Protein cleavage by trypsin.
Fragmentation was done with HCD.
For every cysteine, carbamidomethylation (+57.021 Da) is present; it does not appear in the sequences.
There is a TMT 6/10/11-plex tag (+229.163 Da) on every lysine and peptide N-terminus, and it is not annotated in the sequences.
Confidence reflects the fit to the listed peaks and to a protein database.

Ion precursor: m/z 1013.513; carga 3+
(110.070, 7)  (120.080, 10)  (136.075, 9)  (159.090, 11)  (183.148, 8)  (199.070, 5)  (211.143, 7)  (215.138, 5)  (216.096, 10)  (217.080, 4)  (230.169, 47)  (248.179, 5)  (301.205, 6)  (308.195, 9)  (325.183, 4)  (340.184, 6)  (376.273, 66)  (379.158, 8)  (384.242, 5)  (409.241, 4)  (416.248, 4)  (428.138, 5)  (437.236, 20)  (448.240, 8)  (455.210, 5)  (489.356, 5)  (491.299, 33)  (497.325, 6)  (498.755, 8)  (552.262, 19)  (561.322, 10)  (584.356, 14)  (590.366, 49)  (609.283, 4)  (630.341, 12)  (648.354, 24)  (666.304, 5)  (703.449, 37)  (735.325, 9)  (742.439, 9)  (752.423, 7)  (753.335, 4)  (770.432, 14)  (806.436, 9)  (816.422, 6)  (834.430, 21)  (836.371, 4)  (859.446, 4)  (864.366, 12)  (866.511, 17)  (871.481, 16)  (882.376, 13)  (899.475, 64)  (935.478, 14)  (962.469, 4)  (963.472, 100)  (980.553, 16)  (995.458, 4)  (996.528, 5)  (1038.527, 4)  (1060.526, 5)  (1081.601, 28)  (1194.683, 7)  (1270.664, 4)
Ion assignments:
376.27: y1
491.30: y2
590.37: y3
703.45: y4
866.51: y5
980.55: y6
1081.60: y7
1194.68: y8
1038.53: y17(2+)
301.21: b1
448.24: b2
561.32: b3
648.35: b4
834.43: b5
963.47: b6
1060.53: b7
1270.66: b9
384.24: b2-CH4SO
497.33: b3-CH4SO
584.36: b4-CH4SO
630.34: b4-H2O
770.43: b5-CH4SO
816.42: b5-H2O
899.48: b6-CH4SO
996.53: b7-CH4SO
806.44: a5
935.48: a6
183.15: internal PL-CO
199.07: internal SE-H2O
211.14: internal PL
215.14: internal IT
216.10: internal TN
217.08: internal SE
308.20: internal PPL
340.18: internal PLE
379.16: internal TNY
437.24: internal EPPL
455.21: internal PLED
552.26: internal PPLED
609.28: internal PPLEDG
136.08: immonium Y
159.09: immonium W
230.17: tag ion
Assignment: AM(+15.99)LSWEPPLEDGGSEITNYIVDK
Conf.: 99%
Also possible: none found
Mods: oxidation on M2 | Theoretical neutral mass: 3037.5360 Da | Matched intensity: 84% | Bond coverage: 16 of 22 | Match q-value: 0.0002 | Stretches of unproven order: P8-L9, E10-E15